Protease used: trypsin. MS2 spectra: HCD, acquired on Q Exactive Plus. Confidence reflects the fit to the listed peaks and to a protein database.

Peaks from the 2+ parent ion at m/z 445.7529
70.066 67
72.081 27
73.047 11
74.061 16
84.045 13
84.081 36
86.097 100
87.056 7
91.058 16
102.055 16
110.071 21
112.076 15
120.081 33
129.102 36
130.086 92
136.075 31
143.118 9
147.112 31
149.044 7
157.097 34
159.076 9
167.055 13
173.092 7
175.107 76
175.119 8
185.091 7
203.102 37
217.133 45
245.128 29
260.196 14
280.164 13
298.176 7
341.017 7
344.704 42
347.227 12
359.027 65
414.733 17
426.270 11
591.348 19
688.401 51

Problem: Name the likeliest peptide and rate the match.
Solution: TTPFPSLK - 99%

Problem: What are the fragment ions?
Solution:
70.066: imm. P
74.061: a1
84.081: imm. K-NH3
86.097: imm. L/I
120.081: imm. F
129.102: y1-H2O
130.086: y1-NH3
147.112: y1
175.107: a2
185.091: b2-H2O
203.102: b2
217.133: PF-CO internal
245.128: PF internal
260.196: y2
280.164: PSL-H2O internal
298.176: PSL internal
344.704: y6 2+
347.227: y3
426.270: y4-H2O
591.348: y5
688.401: y6

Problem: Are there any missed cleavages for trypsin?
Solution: No.

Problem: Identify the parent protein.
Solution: MAP kinase-activating death domain protein (Madd, Q80U28), residues 876 to 883.

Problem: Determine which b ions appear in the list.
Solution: b2.

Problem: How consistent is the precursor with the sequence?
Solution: Referenced to the computed m/z of 445.7527, the error is +0.4 ppm.